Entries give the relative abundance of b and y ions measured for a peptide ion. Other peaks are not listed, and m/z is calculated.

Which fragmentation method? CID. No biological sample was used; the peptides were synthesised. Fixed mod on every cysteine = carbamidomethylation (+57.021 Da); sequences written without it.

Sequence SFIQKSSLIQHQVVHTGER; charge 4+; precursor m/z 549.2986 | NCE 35
175.12|4.0 (y1)
200.43|2.0 (y5+++)
233.46|5.0 (y6+++)
235.11|16.0 (b2)
266.48|2.0 (y7+++)
300.15|5.0 (y5++)
348.19|6.0 (b3)
349.68|2.0 (y6++)
354.85|3.0 (y9+++)
361.18|7.0 (y3)
389.71|2.0 (b7++)
397.54|2.0 (y10+++)
399.22|2.0 (y7++)
435.23|11.0 (y11+++)
446.25|7.0 (b8++)
462.23|22.0 (y4)
463.25|12.0 (y8++)
466.59|5.0 (b12+++)
472.93|6.0 (y12+++)
476.25|10.0 (b4)
499.61|3.0 (b13+++)
501.94|8.0 (y13+++)
502.79|8.0 (b9++)
530.95|52.0 (y14+++)
531.78|61.0 (y9++)
566.82|3.0 (b10++)
573.65|24.0 (y15+++)
578.32|24.0 (b15+++)
595.80|16.0 (y10++)
599.29|17.0 (y5)
604.35|18.0 (b5)
612.00|10.0 (b16+++)
616.33|17.0 (y16+++)
631.01|4.0 (b17+++)
635.35|9.0 (b11++)
652.35|16.0 (y11++)
654.03|100.0 (y17+++)
674.03|9.0 (b18+++)
691.38|3.0 (b6)
698.36|12.0 (y6)
699.38|15.0 (b12++)
703.05|8.0 (y18+++)
708.89|8.0 (y12++)
748.91|14.0 (b13++)
752.40|4.0 (y13++)
778.41|5.0 (b7)
795.92|21.0 (y14++)
797.43|8.0 (y7)
798.45|19.0 (b14++)
859.97|15.0 (y15++)
866.98|1.0 (b15++)
891.49|12.0 (b8)
924.00|2.0 (y16++)
925.48|3.0 (y8)
1004.58|3.0 (b9)
1132.64|2.0 (b10)

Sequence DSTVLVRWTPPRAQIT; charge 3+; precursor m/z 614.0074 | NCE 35
233.15|2.9 (y2)
304.11|4.3 (b3)
386.22|5.7 (b7++)
391.73|41.4 (y7++)
403.18|4.3 (b4)
442.25|7.1 (y8++)
479.26|7.1 (b8++)
516.27|22.9 (b5)
529.79|52.9 (b9++)
535.29|5.7 (y9++)
578.31|15.7 (b10++)
588.35|8.6 (y5)
662.88|42.8 (y11++)
685.40|11.4 (y6)
704.89|2.9 (b12++)
719.42|78.6 (y12++)
740.41|4.3 (b13++)
768.95|24.3 (y13++)
771.44|4.3 (b7)
782.45|100.0 (y7)
804.44|38.6 (b14++)
819.48|1.4 (y14++)
860.98|51.4 (b15++)
862.99|5.7 (y15++)
883.50|5.7 (y8)
957.52|4.3 (b8)
1058.56|11.4 (b9)
1069.58|2.9 (y9)

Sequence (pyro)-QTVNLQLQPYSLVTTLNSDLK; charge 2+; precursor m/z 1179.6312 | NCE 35
375.22|1.0 (y3)
426.20|8.0 (b4)
462.26|2.0 (y4)
539.28|44.0 (b5)
576.30|11.0 (y5)
667.34|15.0 (b6)
689.38|14.0 (y6)
780.43|63.0 (b7)
790.43|14.0 (y7)
891.48|44.0 (y8)
908.48|14.0 (b8)
910.49|5.0 (y16++)
967.04|2.0 (y17++)
990.55|17.0 (y9)
1005.54|2.0 (b9)
1024.06|12.0 (y18++)
1073.59|1.0 (y19++)
1103.63|7.0 (y10)
1190.66|8.0 (y11)
1255.63|1.0 (b11)
1353.73|2.0 (y12)
1368.72|1.0 (b12)
1450.78|100.0 (y13)
1467.78|16.0 (b13)
1568.83|3.0 (b14)
1578.84|20.0 (y14)
1691.92|8.0 (y15)
1819.98|4.0 (y16)
1984.04|1.0 (b18)

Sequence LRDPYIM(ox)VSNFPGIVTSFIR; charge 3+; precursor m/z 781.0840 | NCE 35
312.18|1.0 (y5++)
379.71|1.0 (b6++)
385.22|3.0 (b3)
435.27|3.0 (y3)
453.23|3.0 (b7++)
482.27|1.0 (b4)
495.29|39.0 (y9++)
502.77|8.0 (b8++)
522.30|10.0 (y4)
546.28|5.0 (b9++)
568.83|17.0 (y10++)
603.30|9.0 (b10++)
623.35|17.0 (y5)
625.85|4.0 (y11++)
645.34|9.0 (b5)
669.36|6.0 (y12++)
676.84|100.0 (b11++)
718.90|6.0 (y13++)
722.42|25.0 (y6)
725.36|7.0 (b12++)
753.87|23.0 (b13++)
758.42|17.0 (b6)
792.42|3.0 (y14++)
810.42|16.0 (b14++)
835.50|4.0 (y7)
848.96|2.0 (y15++)
859.95|7.0 (b15++)
892.53|17.0 (y8)
905.45|6.0 (b7)
910.47|6.0 (b16++)
930.49|2.0 (y16++)
953.99|4.0 (b17++)
979.02|3.0 (y17++)
989.58|77.0 (y9)
1004.52|4.0 (b8)
1027.52|1.0 (b18++)
1036.53|1.0 (y18++)
1084.07|3.0 (b19++)
1091.56|4.0 (b9)
1136.65|7.0 (y10)
1205.60|5.0 (b10)
1250.69|5.0 (y11)
1337.72|3.0 (y12)
1352.67|13.0 (b11)

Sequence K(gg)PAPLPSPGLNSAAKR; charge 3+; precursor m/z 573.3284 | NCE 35
175.12|3.0 (y1)
266.66|2.0 (y5++)
303.21|4.0 (y2)
323.69|3.0 (y6++)
340.20|17.0 (b2)
359.72|8.0 (b6++)
374.25|6.0 (y3)
380.23|7.0 (y7++)
403.23|5.0 (b7++)
408.74|2.0 (y8++)
411.24|32.0 (b3)
445.29|11.0 (y4)
451.76|3.0 (b8++)
457.26|100.0 (y9++)
480.27|6.0 (b9++)
500.78|3.0 (y10++)
508.29|5.0 (b4)
532.32|17.0 (y5)
536.81|10.0 (b10++)
549.31|50.0 (y11++)
593.83|4.0 (b11++)
605.85|8.0 (y12++)
621.37|44.0 (b5)
637.35|5.0 (b12++)
646.36|32.0 (y6)
654.38|66.0 (y13++)
672.87|2.0 (b13++)
689.89|50.0 (y14++)
708.39|4.0 (b14++)
718.42|5.0 (b6)
738.42|45.0 (y15++)
759.45|5.0 (y7)
772.43|2.0 (b15++)
805.46|34.0 (b7)
816.47|13.0 (y8)
913.52|22.0 (y9)
959.53|3.0 (b9)
1000.55|5.0 (y10)
1072.61|2.0 (b10)
1097.61|6.0 (y11)

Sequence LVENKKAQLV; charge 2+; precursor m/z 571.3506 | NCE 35
213.16|21.6 (b2)
231.17|13.5 (y2)
279.68|2.7 (y5++)
342.20|10.8 (b3)
343.73|21.6 (y6++)
356.72|37.8 (b6++)
359.23|5.4 (y3)
392.24|5.4 (b7++)
400.75|16.2 (y7++)
430.27|8.1 (y4)
456.25|100.0 (b4)
465.27|54.1 (y8++)
512.81|51.4 (b9++)
514.81|54.1 (y9++)
558.36|29.7 (y5)
584.34|2.7 (b5)
686.46|13.5 (y6)
712.44|8.1 (b6)
783.47|18.9 (b7)
800.50|27.0 (y7)
911.53|35.1 (b8)
929.54|37.8 (y8)

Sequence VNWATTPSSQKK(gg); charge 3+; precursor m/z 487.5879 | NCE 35
214.12|22.0 (b2)
261.16|3.0 (y1)
302.67|3.0 (y4++)
389.25|3.0 (y2)
394.72|100.0 (y6++)
400.20|15.0 (b3)
445.24|26.0 (y7++)
471.24|11.0 (b4)
495.76|7.0 (y8++)
517.31|4.0 (y3)
531.28|26.0 (y9++)
572.28|4.0 (b5)
600.80|1.0 (b11++)
604.34|8.0 (y4)
624.32|87.0 (y10++)
673.33|13.0 (b6)
681.34|18.0 (y11++)
691.37|6.0 (y5)
770.38|2.0 (b7)
788.43|11.0 (y6)

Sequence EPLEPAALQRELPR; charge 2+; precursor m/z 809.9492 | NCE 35
272.17|2.0 (y2)
385.26|5.0 (y3)
514.30|2.0 (y4)
566.28|2.0 (b5)
575.84|40.0 (y10++)
640.36|3.0 (y11++)
696.90|6.0 (y12++)
745.43|100.0 (y13++)
1105.60|2.0 (b10)
1150.67|4.0 (y10)
1234.64|4.0 (b11)
1347.73|2.0 (b12)
1444.78|2.0 (b13)

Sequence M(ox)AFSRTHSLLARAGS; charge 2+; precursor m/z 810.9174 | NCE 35
366.15|13.5 (b3)
390.21|13.5 (y4)
424.20|5.4 (b7++)
453.18|8.1 (b4)
456.26|2.7 (y9++)
461.25|16.2 (y5)
467.71|5.4 (b8++)
506.78|10.8 (y10++)
524.26|13.5 (b9++)
574.33|18.9 (y6)
580.80|21.6 (b10++)
584.83|5.4 (y11++)
609.28|32.4 (b5)
616.32|24.3 (b11++)
628.35|13.5 (y12++)
687.41|67.6 (y7)
694.37|81.1 (b12++)
701.88|16.2 (y13++)
710.33|10.8 (b6)
729.89|27.0 (b13++)
737.40|29.7 (y14++)
758.40|100.0 (b14++)
774.45|56.7 (y8)
847.39|13.5 (b7)
911.51|51.4 (y9)
934.42|5.4 (b8)
1012.55|67.6 (y10)
1047.50|13.5 (b9)
1160.59|16.2 (b10)
1168.65|10.8 (y11)
1231.63|8.1 (b11)

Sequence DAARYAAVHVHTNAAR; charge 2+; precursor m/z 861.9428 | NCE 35
414.21|2.0 (b4)
532.28|2.0 (y5)
655.34|1.0 (y12++)
669.34|5.0 (y6)
703.85|3.0 (b13++)
719.35|1.0 (b7)
733.39|2.0 (y13++)
739.37|4.0 (b14++)
768.41|5.0 (y7)
774.89|6.0 (b15++)
804.43|100.0 (y15++)
818.42|4.0 (b8)
905.47|7.0 (y8)
955.47|3.0 (b9)
1004.54|3.0 (y9)
1054.54|5.0 (b10)
1075.58|3.0 (y10)
1146.61|4.0 (y11)
1191.60|2.0 (b11)
1309.68|7.0 (y12)
1548.77|3.0 (b15)

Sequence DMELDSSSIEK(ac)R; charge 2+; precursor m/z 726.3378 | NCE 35
247.07|12.0 (b2)
345.22|27.0 (y2)
376.12|46.0 (b3)
474.27|90.0 (y3)
482.24|1.0 (y8++)
489.20|28.0 (b4)
538.78|5.0 (y9++)
587.35|33.0 (y4)
603.30|30.0 (y10++)
604.23|38.0 (b5)
668.82|4.0 (y11++)
674.38|58.0 (y5)
691.26|28.0 (b6)
761.42|45.0 (y6)
778.29|18.0 (b7)
848.45|68.0 (y7)
865.32|14.0 (b8)
963.47|100.0 (y8)
978.41|25.0 (b9)
1076.56|49.0 (y9)
1107.45|19.0 (b10)
1205.60|8.0 (y10)
1277.56|22.0 (b11)

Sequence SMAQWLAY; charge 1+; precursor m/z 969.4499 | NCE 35
418.18|2.0 (b4)
552.28|7.0 (y4)
604.25|16.0 (b5)
680.34|3.0 (y5)
717.34|55.0 (b6)
751.38|3.0 (y6)
788.38|100.0 (b7)